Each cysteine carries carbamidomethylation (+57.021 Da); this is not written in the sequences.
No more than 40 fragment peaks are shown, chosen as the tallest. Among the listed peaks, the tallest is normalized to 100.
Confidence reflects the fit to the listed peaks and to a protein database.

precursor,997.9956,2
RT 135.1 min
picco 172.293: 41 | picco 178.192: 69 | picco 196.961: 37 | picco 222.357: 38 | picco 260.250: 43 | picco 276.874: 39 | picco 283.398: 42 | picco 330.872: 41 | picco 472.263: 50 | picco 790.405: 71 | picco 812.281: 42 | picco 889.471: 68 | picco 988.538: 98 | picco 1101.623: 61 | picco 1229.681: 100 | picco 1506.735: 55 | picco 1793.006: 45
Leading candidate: DLMENYQIVVSNLATER, probability 90%
Monoisotopic mass: 1993.9779 Da; Share of listed intensity explained: 42%; Cleavages seen: 5 of 16; From protein: Unconventional myosin-IXb (MYO9B, Q13459); Organism: Homo sapiens; Residues the ladder does not order: D1-Y6, S11-R17
Matched peaks: 790.405 -> y(7), 889.471 -> y(8), 988.538 -> y(9), 1101.623 -> y(10), 1229.681 -> y(11)

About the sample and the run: The analysed material came from Homo sapiens. Sample conditions: material: retinal pigment epithelium, organelle-enriched fraction; clinical group: no AMD (Minnesota Grading System stage 1). Enzyme used for proteolysis: trypsin. Spectra were acquired on Orbitrap Fusion Lumos.